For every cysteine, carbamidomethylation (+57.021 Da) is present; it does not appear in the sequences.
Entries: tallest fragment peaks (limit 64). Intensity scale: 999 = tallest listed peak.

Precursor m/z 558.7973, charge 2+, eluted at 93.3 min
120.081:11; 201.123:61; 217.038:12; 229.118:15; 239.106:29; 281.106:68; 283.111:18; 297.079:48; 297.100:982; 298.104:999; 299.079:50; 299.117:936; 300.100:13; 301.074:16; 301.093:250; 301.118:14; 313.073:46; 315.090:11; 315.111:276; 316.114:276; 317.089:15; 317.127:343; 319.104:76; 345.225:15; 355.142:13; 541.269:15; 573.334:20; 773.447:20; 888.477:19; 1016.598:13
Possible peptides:
  DLDSIIDAVR (confidence 75%)
  anything else (confidence 25%)
Marked peaks: y3 345.225 | y5 573.334 | y7 773.447 | y8 888.477 | b2 229.118 | a2 201.123

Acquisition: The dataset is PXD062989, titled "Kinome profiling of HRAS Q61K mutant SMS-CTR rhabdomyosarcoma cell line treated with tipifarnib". Sample species: Homo sapiens. The sample: strain: SMS-CTR; material: rhabdomyosarcoma cell line; genotype: HRAS Q61K mutant; extract: multiplexed kinase inhibitor bead enrichment. Digest: trypsin. Fragmentation was carried out by HCD, with Q Exactive HF as the instrument.